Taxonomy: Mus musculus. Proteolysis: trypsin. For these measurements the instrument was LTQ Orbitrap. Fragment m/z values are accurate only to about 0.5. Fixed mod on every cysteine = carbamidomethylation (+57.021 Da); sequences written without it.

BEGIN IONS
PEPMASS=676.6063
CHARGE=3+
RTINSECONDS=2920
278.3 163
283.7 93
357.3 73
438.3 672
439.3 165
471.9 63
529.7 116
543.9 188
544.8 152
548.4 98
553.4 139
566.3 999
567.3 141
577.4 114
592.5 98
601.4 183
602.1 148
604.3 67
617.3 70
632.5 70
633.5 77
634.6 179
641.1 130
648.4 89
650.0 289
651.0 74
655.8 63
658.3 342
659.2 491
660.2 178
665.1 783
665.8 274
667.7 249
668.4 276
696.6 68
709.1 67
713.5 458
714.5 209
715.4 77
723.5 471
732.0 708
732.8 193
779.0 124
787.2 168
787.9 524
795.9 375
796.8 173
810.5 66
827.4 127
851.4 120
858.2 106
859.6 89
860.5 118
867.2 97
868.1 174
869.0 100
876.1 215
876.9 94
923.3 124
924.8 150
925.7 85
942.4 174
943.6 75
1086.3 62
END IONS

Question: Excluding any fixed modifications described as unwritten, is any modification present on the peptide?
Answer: Yes - a heavy SILAC label on R15.

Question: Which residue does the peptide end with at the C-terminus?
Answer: R, that is, arginine.

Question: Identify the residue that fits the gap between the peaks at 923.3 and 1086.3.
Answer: A gap of 163.0 fits tyrosine (Y), residue mass 163.1.

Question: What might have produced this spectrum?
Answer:
* YEGHFCEYDNFQCPR(+6) | almost certain

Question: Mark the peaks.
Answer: 278.3 (y2), 438.3 (y3), 566.3 (y4), 283.7 (y4^2+), 713.5 (y5), 357.3 (y5^2+), 827.4 (y6), 942.4 (y7), 471.9 (y7^2+), 553.4 (y8^2+), 923.3 (b7), 1086.3 (b8), 543.9 (b8^2+), 601.4 (b9^2+), 658.3 (b10^2+), 732.0 (b11^2+), 795.9 (b12^2+), 876.1 (b13^2+), 548.4 (y4-H2O), 810.5 (y6-NH3), 592.5 (b9-H2O^2+), 439.3 (y3 isotope), 567.3 (y4 isotope), 714.5 (y5 isotope), 943.6 (y7 isotope)

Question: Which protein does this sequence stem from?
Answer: Integrin beta-4 (Itgb4, A2A863), residues 533 to 547.

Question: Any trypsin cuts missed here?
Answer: Zero missed sites.

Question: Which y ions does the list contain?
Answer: y2, y3, y4, y5, y6, y7 and y8.

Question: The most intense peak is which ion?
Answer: The m/z 566.3 peak is y4, meaning the last 4 residues (QCPR), charge 1+.